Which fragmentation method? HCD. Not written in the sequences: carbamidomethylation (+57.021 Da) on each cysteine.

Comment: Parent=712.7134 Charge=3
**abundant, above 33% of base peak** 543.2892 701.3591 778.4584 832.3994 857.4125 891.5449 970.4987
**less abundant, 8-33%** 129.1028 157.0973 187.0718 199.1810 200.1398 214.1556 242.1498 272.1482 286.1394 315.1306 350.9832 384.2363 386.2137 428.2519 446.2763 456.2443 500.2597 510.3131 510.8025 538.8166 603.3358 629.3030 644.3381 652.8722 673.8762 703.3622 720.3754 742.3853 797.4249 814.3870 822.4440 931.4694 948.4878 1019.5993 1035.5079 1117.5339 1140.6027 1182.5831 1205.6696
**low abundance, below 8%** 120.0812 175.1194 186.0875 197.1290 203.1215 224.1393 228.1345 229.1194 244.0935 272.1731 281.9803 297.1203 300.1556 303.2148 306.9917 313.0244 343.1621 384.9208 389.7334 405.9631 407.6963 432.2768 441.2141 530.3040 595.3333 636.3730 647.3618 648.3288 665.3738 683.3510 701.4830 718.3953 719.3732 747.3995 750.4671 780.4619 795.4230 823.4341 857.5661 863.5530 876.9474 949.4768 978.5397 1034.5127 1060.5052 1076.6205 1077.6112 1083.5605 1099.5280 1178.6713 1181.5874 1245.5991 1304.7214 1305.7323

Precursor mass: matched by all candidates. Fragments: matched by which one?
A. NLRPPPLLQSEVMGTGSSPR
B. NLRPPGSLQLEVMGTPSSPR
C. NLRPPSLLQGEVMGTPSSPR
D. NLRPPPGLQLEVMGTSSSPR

NLRPPSLLQGEVMGTPSSPR (C).

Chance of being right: 99%
Peak labels: 175.1194 y1; 186.0875 int. QG; 187.0718 int. GE; 200.1398 a2; 214.1556 int. LQ-CO; 228.1345 b2; 229.1194 int. EV; 242.1498 int. LQ; 272.1482 y5^2; 272.1731 y2; 286.1394 int. GEV; 297.1203 int. QGE-H2O; 315.1306 int. QGE; 343.1621 int. GTPS; 384.2363 b3; 389.7334 b7^2; 407.6963 y8-H2O^2; 446.2763 b8^2; 530.3040 b10-NH3^2; 538.8166 b10^2; 543.2892 y5; 603.3358 b11^2; 636.3730 int. PPSLLQ; 644.3381 y6; 647.3618 b6-H2O; 652.8722 b12^2; 665.3738 b6; 683.3510 y7-H2O; 701.3591 y7; 718.3953 b13^2; 750.4671 a7; 778.4584 b7; 797.4249 b15^2; 814.3870 y8-H2O; 832.3994 y8; 863.5530 a8; 876.9474 y17^2; 891.5449 b8; 931.4694 y9; 1019.5993 b9; 1060.5052 y10; 1076.6205 b10; 1099.5280 y11-H2O; 1117.5339 y11; 1205.6696 b11; 1245.5991 y12; 1304.7214 b12; 1305.7323 b12 iso1